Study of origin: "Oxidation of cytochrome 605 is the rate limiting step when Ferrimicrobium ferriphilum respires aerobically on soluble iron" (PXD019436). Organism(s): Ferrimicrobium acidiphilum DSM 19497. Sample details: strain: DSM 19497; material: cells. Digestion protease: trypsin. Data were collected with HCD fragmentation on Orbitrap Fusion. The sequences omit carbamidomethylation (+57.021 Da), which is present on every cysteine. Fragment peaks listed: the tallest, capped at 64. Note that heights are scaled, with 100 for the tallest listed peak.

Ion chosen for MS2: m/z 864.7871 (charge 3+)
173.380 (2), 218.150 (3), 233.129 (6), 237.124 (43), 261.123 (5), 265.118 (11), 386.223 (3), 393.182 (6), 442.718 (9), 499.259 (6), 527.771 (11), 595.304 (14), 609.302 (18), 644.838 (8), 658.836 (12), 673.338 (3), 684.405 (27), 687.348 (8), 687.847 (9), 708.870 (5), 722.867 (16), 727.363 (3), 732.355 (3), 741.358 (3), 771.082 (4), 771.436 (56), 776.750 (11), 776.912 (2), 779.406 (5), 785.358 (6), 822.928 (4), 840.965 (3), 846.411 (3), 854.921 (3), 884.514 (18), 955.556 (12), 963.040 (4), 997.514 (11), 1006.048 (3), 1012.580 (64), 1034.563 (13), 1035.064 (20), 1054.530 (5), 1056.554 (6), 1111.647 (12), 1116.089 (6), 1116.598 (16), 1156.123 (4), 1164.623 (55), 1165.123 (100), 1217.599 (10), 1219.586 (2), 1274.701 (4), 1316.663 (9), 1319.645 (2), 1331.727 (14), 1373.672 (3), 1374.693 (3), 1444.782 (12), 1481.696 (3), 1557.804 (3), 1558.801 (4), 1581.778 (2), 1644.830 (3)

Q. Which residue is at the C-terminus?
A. Lysine (K)

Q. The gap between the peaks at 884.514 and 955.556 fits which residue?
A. Subtraction gives 71.042, which matches the residue mass of alanine (A) (71.037).

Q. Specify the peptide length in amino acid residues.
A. Number of residues: 25.

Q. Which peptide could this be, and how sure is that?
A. TYPYGSTAAHVLGYVGAISPQQLAK
Estimated confidence: high, 99%

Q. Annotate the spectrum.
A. {"218.150": "y2+", "233.129": "int(YP-CO)", "237.124": "a2+", "261.123": "int(YP)", "265.118": "b2+", "386.223": "y7++", "684.405": "y6+", "732.355": "b14-H2O++", "741.358": "b14++", "771.436": "y7+", "776.750": "y23+++", "840.965": "y16++", "854.921": "b17++", "884.514": "y8+", "955.556": "y9+", "1006.048": "y20++", "1012.580": "y10+", "1034.563": "y21++", "1035.064": "y21++ M+1", "1111.647": "y11+", "1116.089": "y22++", "1116.598": "y22++ M+1", "1164.623": "y23++", "1165.123": "y23++ M+1", "1274.701": "y12+", "1331.727": "y13+", "1481.696": "b14+"}